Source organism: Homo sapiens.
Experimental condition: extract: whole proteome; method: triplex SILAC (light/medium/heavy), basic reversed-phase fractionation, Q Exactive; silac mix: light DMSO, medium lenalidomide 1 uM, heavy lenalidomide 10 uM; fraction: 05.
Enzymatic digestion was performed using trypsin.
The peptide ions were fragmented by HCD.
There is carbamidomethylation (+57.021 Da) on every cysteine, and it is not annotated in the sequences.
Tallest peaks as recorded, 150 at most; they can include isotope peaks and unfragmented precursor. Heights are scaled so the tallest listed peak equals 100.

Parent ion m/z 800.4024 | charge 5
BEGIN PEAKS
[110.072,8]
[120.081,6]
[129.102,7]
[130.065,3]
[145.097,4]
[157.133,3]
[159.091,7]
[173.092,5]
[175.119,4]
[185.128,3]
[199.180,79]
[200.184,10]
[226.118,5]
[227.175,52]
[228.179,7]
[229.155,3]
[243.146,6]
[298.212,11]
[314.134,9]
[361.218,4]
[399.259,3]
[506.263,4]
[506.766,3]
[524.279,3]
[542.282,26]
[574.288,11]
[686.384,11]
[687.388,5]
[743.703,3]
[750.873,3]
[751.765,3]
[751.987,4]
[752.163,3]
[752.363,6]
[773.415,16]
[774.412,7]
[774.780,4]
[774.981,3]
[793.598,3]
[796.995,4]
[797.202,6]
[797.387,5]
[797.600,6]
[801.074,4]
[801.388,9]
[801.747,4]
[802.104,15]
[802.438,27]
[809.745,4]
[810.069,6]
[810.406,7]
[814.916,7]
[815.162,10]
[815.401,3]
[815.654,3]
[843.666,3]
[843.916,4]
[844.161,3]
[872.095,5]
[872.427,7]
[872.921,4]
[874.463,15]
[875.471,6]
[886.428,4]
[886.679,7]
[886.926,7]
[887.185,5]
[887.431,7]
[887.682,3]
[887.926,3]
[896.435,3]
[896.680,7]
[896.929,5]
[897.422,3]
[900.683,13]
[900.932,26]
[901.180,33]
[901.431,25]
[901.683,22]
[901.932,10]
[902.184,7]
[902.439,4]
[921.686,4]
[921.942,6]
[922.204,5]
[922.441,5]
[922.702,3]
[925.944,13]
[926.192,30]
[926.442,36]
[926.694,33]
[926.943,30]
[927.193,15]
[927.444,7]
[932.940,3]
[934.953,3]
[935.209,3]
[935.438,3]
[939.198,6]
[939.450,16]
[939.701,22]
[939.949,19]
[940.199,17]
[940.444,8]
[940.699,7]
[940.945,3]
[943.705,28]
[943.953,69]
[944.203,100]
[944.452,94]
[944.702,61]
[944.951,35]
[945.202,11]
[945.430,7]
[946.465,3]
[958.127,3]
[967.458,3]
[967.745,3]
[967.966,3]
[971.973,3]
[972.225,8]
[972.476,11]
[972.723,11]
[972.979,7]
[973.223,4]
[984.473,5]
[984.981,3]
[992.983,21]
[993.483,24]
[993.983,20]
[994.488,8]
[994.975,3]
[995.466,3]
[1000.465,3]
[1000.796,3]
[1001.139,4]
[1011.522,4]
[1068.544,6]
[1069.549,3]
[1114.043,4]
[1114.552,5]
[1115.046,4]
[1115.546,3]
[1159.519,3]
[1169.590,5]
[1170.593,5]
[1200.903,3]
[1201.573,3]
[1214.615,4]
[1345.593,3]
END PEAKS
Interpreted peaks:
110.072 → imm H
159.091 → imm W
175.119 → y1
199.180 → a2
200.184 → a2 isotope
227.175 → b2
228.179 → b2 isotope
298.212 → b3
361.218 → y3
399.259 → b4
506.263 → y9++
506.766 → y9++ isotope
686.384 → y6
687.388 → y6 isotope
750.873 → y14++
773.415 → y7
774.412 → y7 isotope
796.995 → prec-NH3^5
797.202 → prec-NH3^5 isotope
809.745 → y22+++
874.463 → y8
875.471 → y8 isotope
934.953 → b17-NH3++
935.438 → y17-H2O++
944.452 → y17++
944.951 → y17++ isotope
984.473 → y18-NH3++
984.981 → y18-NH3++ isotope
992.983 → y18++
993.483 → y18++ isotope
993.983 → y18++ 2nd isotope
994.488 → y18++ 3rd isotope
1011.522 → y9
1068.544 → y10
1069.549 → y10 isotope
1114.043 → y20++
1114.552 → y20++ isotope
1115.046 → y20++ 2nd isotope
1115.546 → y20++ 3rd isotope
1169.590 → y11
1170.593 → y11 isotope
Matches:
#1 LLATGGDDCRVNLWSINKPNCIMSLTGHTSPVESVR [0.90]
Elemental formula: C169H277N51O55S3 | Theoretical neutral mass: 3996.9608 Da | Error: +3.7 ppm | Matched intensity: 32% | Backbone bonds with an ion: 16 of 35 | Protein's organism: Homo sapiens | Observed mass: 3996.976 Da | Residues the ladder does not order: G5-W14, S15-I16, N17-K18, N20-I22, M23-L25, P31-E33, S34-V35